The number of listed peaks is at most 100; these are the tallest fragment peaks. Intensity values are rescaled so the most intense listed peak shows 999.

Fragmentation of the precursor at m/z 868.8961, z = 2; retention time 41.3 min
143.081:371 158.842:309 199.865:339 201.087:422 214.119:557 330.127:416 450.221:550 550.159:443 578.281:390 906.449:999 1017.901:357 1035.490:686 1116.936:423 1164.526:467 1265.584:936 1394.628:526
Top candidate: AAAEETEESIQQSSEK (0.99)
Formula: C69H113N19O33
Calculated mass: 1735.7748 Da
Mass error: +1.6 ppm
Intensity explained: 77%
Bonds covered: 9 of 15
Measured neutral mass: 1735.778 Da
Marked peaks: 450.221 y4, 578.281 y5, 906.449 y8, 1035.490 y9, 1164.526 y10, 1265.584 y11, 1394.628 y12, 143.081 b2, 214.119 b3, 201.087 internal-AE, 330.127 internal-AEE

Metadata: This one is from Bacillus atrophaeus ATCC 9372. Conditions of this sample: strain: ATCC 9372; material: spores; extract: SDS-PAGE single band, trypsin digest. Cleaved with trypsin. Mass spectrometer: Q Exactive HF.